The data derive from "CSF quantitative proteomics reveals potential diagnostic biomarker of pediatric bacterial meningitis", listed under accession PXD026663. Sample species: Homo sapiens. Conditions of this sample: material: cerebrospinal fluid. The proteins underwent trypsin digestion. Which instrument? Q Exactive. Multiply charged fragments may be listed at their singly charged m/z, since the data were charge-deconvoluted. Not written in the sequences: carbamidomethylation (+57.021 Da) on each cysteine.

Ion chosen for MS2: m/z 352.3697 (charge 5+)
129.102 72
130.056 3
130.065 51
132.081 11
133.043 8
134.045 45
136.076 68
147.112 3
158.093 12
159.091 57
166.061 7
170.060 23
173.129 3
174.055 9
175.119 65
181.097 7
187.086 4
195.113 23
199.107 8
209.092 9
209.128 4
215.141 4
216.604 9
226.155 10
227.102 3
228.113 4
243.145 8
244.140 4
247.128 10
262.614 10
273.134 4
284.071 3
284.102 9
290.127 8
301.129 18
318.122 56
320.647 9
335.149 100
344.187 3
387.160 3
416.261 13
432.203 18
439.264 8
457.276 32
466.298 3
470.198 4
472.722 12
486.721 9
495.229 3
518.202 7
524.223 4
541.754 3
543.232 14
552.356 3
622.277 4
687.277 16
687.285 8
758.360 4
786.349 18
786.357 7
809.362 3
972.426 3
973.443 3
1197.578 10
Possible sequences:
1. YHDRDVWKPEPCR - 0.99
PTMs: only the fixed ones
Formula: C77H112N24O22S
Theoretical neutral mass: 1756.8104 Da
Error: +1.0 ppm
Share of listed intensity explained: 53%
Bond coverage: 8 of 12
From protein: Collagen alpha-1(I) chain (COL1A1, P02452)
Species: Homo sapiens
Stretches of unproven order: Y1-H2, D3-D5, K8-P9
Peak labels: 175.119 = y1 | 335.149 = y2 | 432.203 = y3 | 216.604 = y3++ | 301.129 = b2 | 687.285 = b5 | 786.357 = b6 | 972.426 = b7 | 486.721 = b7++ | 1197.578 = b9 | 158.093 = y1-NH3 | 318.122 = y2-NH3 | 543.232 = y4-H2O | 320.647 = y5-H2O++ | 541.754 = b8-H2O++ | 273.134 = a2 | 758.360 = a6 | 199.107 = internal PE-CO | 209.092 = internal PE-H2O | 226.155 = internal KP | 227.102 = internal PE | 387.160 = internal DRD | 524.223 = internal HDRD | 133.043 = Imm-C(cam) | 136.076 = Imm-Y | 159.091 = Imm-W